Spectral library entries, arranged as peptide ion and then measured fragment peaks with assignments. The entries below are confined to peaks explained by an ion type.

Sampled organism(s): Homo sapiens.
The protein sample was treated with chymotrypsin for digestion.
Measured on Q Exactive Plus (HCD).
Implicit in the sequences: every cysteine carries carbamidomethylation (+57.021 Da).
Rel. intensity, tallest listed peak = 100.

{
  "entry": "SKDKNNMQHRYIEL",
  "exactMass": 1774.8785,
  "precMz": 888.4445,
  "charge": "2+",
  "peak_list": [[216.135, 13, "b2"], [243.135, 11, "y2-H2O"], [331.160, 19, "b3"], [459.252, 18, "b4"], [555.289, 11, "b5-H2O"], [620.308, 23, "b10++"], [650.815, 10, "y10-NH3++"], [701.834, 29, "b11++"], [723.367, 56, "y11++"], [749.865, 19, "b12-NH3++"], [758.376, 95, "b12++"], [772.371, 10, "y12-NH3++"], [780.881, 47, "y12++"], [814.380, 20, "b13-NH3++"], [818.381, 10, "b7"], [822.897, 87, "b13++"], [830.451, 36, "y6"], [879.442, 45, "parent-H2O++"], [879.933, 100, "parent-NH3++"], [946.435, 14, "b8"], [958.511, 22, "y7"], [1083.495, 14, "b9"], [1089.537, 18, "y8"], [1203.586, 27, "y9"], [1317.631, 38, "y10"], [1445.710, 10, "y11"]]
}
Conf.: very strong

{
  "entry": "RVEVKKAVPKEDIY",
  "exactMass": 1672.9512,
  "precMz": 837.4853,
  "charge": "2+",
  "peak_list": [[226.154, 19, "int(PK)"], [385.220, 8, "b3"], [470.223, 8, "int(PKED)"], [568.368, 14, "b10++"], [583.308, 28, "int(PKEDI)"], [612.385, 10, "b5"], [623.884, 11, "b11-H2O++"], [632.891, 14, "b11++"], [690.403, 53, "b12++"], [737.943, 5, "b13-H2O++"], [738.433, 7, "b13-NH3++"], [740.476, 11, "b6"], [746.944, 92, "b13++"], [747.447, 100, "b13++ M+1"], [764.381, 53, "y6"], [811.513, 10, "b7"], [828.479, 11, "parent-H2O++"], [828.974, 18, "parent-NH3++"], [863.447, 5, "y7"], [882.586, 22, "a8"], [910.581, 71, "b8"]]
}
Conf.: very strong

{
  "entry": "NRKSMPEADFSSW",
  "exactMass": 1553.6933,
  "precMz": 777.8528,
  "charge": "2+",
  "peak_list": [[120.081, 55, "imm F"], [159.092, 28, "imm W"], [205.097, 89, "y1"], [227.103, 24, "int(PE)"], [235.107, 14, "int(FS)"], [292.129, 100, "y2"], [298.140, 17, "int(PEA)"], [379.162, 13, "y3"], [413.166, 41, "int(PEAD)"], [457.731, 14, "b8++"], [515.242, 63, "b9++"], [588.777, 37, "b10++"], [589.328, 15, "a5"], [617.319, 79, "b5"], [623.290, 28, "b11-H2O++"], [632.289, 28, "b11++"], [666.803, 22, "b12-H2O++"], [675.809, 23, "b12++"], [768.851, 13, "parent-H2O++"], [769.343, 20, "parent-NH3++"], [843.413, 31, "b7"], [914.452, 26, "b8"], [938.385, 29, "y8"], [1029.479, 73, "b9"], [1176.547, 32, "b10"], [1245.571, 19, "b11-H2O"], [1263.581, 29, "b11"]]
}
Conf.: very strong

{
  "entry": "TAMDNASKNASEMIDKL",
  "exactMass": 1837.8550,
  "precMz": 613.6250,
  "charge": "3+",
  "peak_list": [[104.053, 28, "imm M"], [132.102, 12, "y1"], [145.097, 100, "a2"], [173.092, 56, "b2"], [244.129, 21, "int(DK)"], [247.074, 7, "int(MD)"], [260.196, 22, "y2"], [361.117, 6, "int(MDN)"], [375.223, 21, "y3"], [432.154, 6, "int(AMDN)"], [488.308, 10, "y4"], [619.347, 12, "y5"], [710.855, 11, "y13++"], [759.859, 5, "y14-NH3++"], [768.369, 19, "y14++"], [825.383, 7, "y15-NH3++"], [833.890, 28, "y15++"], [835.418, 12, "y7"], [869.408, 6, "y16++"], [1020.503, 9, "y9"]]
}
Conf.: very strong

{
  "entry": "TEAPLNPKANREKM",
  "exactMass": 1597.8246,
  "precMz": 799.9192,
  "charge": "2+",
  "peak_list": [[183.150, 7, "int(PL-CO)"], [203.103, 8, "a2"], [211.145, 6, "int(PL)"], [231.097, 28, "b2"], [278.154, 4, "y2"], [297.193, 4, "int(PKA)"], [302.135, 15, "b3"], [325.187, 25, "int(PLN)"], [396.225, 6, "int(APLN)"], [399.188, 6, "b4"], [512.272, 6, "b5"], [535.776, 4, "y9-NH3++"], [544.288, 11, "y9++"], [626.316, 9, "b6"], [640.844, 16, "y11-NH3++"], [649.356, 100, "y11++"], [676.363, 8, "y12-NH3++"], [677.338, 6, "y5"], [684.874, 71, "y12++"], [725.394, 24, "b13++"], [748.375, 12, "y6"], [790.915, 7, "parent-H2O++"], [791.408, 21, "parent-NH3++"], [876.472, 4, "y7"], [973.524, 76, "y8"], [1070.534, 4, "y9-NH3"], [1087.570, 16, "y9"], [1200.654, 6, "y10"], [1297.707, 20, "y11"]]
}
Conf.: very strong